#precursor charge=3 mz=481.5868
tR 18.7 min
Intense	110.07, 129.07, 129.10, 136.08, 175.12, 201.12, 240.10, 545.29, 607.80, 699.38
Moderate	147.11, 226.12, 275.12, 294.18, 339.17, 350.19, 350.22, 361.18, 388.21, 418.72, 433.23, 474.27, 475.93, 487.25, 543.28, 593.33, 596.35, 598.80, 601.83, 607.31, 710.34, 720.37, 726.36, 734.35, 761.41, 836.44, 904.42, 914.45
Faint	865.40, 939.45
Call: EQVLHHPQLGER 99%
Calculated mass: 1441.7426 Da
Mass error: -2.8 ppm
Bond coverage: 7 of 11
Source protein: Chromodomain-helicase-DNA-binding protein 7 (CHD7, Q9P2D1)
Residues: 2066-2077
Protein's organism: Homo sapiens
Neutral mass: 1441.739 Da
Order taken from the database: E1-Q2, V3-L4, P7-Q8, G10-E11
Assignments:
175.12	y1
361.18	y3
474.27	y4
699.38	y6
350.19	y6^2+
836.44	y7
418.72	y7^2+
487.25	y8^2+
593.33	y10^2+
240.10	b2-H2O
339.17	b3-H2O
726.36	b6-H2O
226.12	int(PQ)
275.12	int(HH)
350.22	int(VLH)
388.21	int(LHH)
110.07	immonium H

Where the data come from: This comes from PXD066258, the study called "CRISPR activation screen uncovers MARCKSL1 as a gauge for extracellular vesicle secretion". The sample comes from Homo sapiens. Digested with trypsin. Fragmentation was done with HCD.